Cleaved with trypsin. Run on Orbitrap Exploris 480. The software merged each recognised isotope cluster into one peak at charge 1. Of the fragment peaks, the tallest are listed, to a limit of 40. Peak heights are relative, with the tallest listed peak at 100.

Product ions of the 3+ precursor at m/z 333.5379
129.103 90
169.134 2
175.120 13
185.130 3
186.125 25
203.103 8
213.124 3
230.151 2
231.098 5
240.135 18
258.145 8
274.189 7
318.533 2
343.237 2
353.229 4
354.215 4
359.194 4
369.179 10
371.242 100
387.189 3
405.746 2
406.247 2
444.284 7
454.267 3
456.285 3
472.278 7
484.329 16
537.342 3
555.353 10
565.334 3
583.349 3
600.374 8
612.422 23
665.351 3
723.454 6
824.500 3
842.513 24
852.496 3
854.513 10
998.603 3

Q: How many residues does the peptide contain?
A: A total of 8 residues.

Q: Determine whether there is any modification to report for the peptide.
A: Yes, it is modified: carbamidomethylation on the N-terminus.

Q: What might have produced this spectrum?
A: [+57.0215]-VTEKIPVR, very likely, 90%

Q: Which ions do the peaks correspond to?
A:
129.103	a1
175.120	y1
186.125	y3^2+
203.103	internal-TE-CO
230.151	a2
231.098	internal-TE
240.135	b2-H2O
258.145	b2
274.189	y2
353.229	y3-H2O
354.215	y3-NH3
359.194	a3
369.179	b3-H2O
371.242	y3
387.189	b3
472.278	internal-TEKI
484.329	y4
612.422	y5
723.454	y6-H2O
842.513	y7
998.603	precursor

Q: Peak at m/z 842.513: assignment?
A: m/z: 842.513 | Ion: y7 | Description: the last 7 residues (TEKIPVR), charge 1+

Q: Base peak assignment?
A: Peak m/z 371.242 -> y3: the last 3 residues (PVR), charge 1+.

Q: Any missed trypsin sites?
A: The number of missed sites is 1: after K4.

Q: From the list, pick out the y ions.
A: y1, y2, y3, y4, y5 and y7.